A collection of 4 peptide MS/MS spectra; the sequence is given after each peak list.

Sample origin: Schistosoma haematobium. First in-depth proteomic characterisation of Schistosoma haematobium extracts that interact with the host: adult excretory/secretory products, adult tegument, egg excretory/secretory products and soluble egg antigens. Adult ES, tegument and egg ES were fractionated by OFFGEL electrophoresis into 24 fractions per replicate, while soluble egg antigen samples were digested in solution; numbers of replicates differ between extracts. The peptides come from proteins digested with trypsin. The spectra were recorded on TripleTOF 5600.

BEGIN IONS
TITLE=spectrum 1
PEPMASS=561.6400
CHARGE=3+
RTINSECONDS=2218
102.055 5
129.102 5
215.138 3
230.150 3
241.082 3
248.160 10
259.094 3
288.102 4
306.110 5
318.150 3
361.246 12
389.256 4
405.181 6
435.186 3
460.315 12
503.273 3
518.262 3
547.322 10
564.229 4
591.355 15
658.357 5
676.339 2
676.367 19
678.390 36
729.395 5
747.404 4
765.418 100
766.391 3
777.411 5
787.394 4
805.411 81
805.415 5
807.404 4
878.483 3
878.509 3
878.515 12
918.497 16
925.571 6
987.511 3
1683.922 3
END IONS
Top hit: KLFSAEEISSMVLTK, probability 99%
Chemical formula: C75H127N17O24S
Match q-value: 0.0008
Protein's organism: Schistosoma haematobium
Neutral mass: 1681.898 Da
Order not shown by the fragments: K1-F3, S4-A5, T14-K15
Fragment annotation: 248.160 y2, 361.246 y3, 460.315 y4, 591.355 y5, 678.390 y6, 765.418 y7, 878.509 y8, 389.256 b3, 547.322 b5, 676.367 b6, 805.411 b7, 918.497 b8, 503.273 b9 2+, 129.102 y1-H2O, 230.150 y2-H2O, 747.404 y7-H2O, 658.357 b6-H2O, 787.394 b7-H2O, 987.511 b9-H2O, 777.411 a7, 215.138 int. LT, 241.082 int. EE-H2O, 259.094 int. EE, 318.150 int. SMV, 405.181 int. SSMV, 435.186 int. FSAE, 102.055 imm(E)

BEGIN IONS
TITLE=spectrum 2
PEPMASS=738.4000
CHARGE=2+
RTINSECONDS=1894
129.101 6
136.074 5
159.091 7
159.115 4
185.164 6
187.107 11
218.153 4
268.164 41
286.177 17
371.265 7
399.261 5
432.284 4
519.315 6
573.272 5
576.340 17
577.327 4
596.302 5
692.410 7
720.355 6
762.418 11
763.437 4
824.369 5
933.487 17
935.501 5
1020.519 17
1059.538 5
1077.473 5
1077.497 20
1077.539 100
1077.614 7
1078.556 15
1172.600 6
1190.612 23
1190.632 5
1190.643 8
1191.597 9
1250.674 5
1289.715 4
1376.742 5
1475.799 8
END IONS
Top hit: VSVIGSGNWGSTIAK, probability 99%
Chemical formula: C65H106N18O21
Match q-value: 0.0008
Protein's organism: Schistosoma haematobium
Neutral mass: 1474.785 Da
Order not shown by the fragments: G7-N8, T12-I13, A14-K15
Fragment annotation: 218.153 y2, 432.284 y4, 519.315 y5, 576.340 y6, 762.418 y7, 933.487 y9, 1020.519 y10, 1077.539 y11, 1190.612 y12, 1289.715 y13, 1376.742 y14, 187.107 b2, 286.177 b3, 399.261 b4, 1059.538 y11-H2O, 1172.600 y12-H2O, 268.164 b3-H2O, 159.115 a2, 371.265 a4, 1475.799 prec, 159.091 imm(W)

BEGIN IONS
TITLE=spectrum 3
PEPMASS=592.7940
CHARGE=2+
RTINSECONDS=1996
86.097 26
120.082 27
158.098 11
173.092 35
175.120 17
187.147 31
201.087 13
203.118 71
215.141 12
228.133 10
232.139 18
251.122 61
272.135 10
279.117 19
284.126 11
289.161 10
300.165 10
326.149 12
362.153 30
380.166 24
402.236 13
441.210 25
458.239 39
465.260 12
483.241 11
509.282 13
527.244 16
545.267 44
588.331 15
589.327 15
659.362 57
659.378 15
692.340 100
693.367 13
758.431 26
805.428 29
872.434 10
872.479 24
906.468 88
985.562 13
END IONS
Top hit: FMTIFSPEGR, probability 99%
Chemical formula: C54H81N13O15S
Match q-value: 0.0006
Protein's organism: Schistosoma haematobium
Neutral mass: 1183.573 Da
Order not shown by the fragments: F1-M2, P7-E8
Fragment annotation: 175.120 y1, 232.139 y2, 458.239 y4, 545.267 y5, 692.340 y6, 805.428 y7, 906.468 y8, 279.117 b2, 380.166 b3, 441.210 y4-NH3, 362.153 b3-H2O, 251.122 a2, 187.147 int. TI-CO, 215.141 int. TI, 284.126 int. PEG, 86.097 imm(L/I), 120.082 imm(F)

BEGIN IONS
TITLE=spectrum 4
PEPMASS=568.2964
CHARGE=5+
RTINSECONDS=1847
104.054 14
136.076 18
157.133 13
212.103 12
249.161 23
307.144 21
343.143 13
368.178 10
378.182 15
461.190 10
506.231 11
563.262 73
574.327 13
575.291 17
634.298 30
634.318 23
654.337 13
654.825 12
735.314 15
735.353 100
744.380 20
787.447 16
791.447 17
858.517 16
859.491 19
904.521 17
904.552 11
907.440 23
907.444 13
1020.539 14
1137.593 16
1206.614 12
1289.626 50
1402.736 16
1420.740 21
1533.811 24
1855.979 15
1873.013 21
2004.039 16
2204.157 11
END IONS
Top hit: ALADHHVYLEGTLLKPNMVTAGQAC[Carbamidomethyl]K, probability 99%
Chemical formula: C124H201N35O37S2
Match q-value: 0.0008
Protein's organism: Schistosoma haematobium
Neutral mass: 2836.446 Da
Order not shown by the fragments: A1-V7, G11-L13, K15-N17, G22-Q23, C25-K26
Fragment annotation: 307.144 y2, 378.182 y3, 563.262 y5, 634.298 y6, 735.353 y7, 368.178 y7 2+, 744.380 b7, 907.444 b8, 1020.539 b9, 575.291 b10 2+, 1420.740 b13, 1533.811 b14, 1873.013 b17, 2004.039 b18, 2204.157 b20, 1289.626 b12-H2O, 1855.979 b17-NH3, 157.133 a2, 212.103 int. PN, 343.143 int. PNM, 461.190 int. ADHH, 104.054 imm(M), 136.076 imm(Y)